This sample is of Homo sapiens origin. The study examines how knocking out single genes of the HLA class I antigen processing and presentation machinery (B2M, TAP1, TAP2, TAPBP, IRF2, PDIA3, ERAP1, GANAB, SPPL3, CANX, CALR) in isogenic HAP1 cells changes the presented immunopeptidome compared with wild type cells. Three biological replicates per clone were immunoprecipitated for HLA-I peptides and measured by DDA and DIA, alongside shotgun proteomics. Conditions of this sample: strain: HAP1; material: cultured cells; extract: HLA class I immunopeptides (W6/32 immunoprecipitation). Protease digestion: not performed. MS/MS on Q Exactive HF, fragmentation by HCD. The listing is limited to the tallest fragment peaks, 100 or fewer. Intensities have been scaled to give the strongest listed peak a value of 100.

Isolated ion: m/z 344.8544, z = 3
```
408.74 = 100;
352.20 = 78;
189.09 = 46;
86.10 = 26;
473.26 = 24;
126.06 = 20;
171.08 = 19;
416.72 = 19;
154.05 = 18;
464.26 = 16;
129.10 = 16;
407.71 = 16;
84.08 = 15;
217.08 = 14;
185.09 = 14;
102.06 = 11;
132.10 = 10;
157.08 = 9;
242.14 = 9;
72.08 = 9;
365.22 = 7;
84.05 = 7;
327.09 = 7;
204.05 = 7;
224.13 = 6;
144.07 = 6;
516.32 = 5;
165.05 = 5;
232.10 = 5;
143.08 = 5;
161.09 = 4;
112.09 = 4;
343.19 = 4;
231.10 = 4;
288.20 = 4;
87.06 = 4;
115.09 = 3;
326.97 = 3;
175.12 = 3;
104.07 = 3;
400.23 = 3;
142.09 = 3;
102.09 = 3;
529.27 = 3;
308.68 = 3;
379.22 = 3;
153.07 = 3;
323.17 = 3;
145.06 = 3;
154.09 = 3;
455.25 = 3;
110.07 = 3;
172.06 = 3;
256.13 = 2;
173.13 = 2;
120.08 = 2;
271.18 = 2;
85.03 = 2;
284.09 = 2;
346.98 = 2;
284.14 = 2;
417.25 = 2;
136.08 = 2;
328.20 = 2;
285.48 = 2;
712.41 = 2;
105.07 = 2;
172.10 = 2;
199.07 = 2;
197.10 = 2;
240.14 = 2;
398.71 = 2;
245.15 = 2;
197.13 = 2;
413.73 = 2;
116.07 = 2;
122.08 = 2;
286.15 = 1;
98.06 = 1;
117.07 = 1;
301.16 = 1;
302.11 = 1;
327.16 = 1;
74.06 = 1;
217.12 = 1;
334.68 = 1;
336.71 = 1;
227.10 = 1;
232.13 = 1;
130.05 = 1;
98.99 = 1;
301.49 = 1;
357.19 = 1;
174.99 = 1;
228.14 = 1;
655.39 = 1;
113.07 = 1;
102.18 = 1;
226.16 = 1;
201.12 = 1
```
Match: SESGRVERL 0.99
Modified residues: none
Elemental formula: C41H73N15O16
Share of listed intensity explained: 43%
Neutral mass: 1031.541 Da
Order not shown by the fragments: none
Assigned peaks: imm V (72.08); imm E-H2O (84.05); imm L/I (86.10); imm E (102.06); imm R-NH3 (112.09); y(1)+ (132.10); a(2)+ (189.09); b(2)-H2O+ (199.07); b(2)+ (217.08); y(2)-NH3+ (271.18); y(2)+ (288.20); int. SGR (301.16); y(5)-NH3++ (328.20); y(5)++ (336.71); y(6)++ (365.22); y(7)-NH3++ (400.23); y(7)++ (408.74); y(3)+ (417.25); y(8)-H2O++ (464.26); y(8)++ (473.26); y(4)+ (516.32); y(5)-NH3+ (655.39); y(6)-NH3+ (712.41)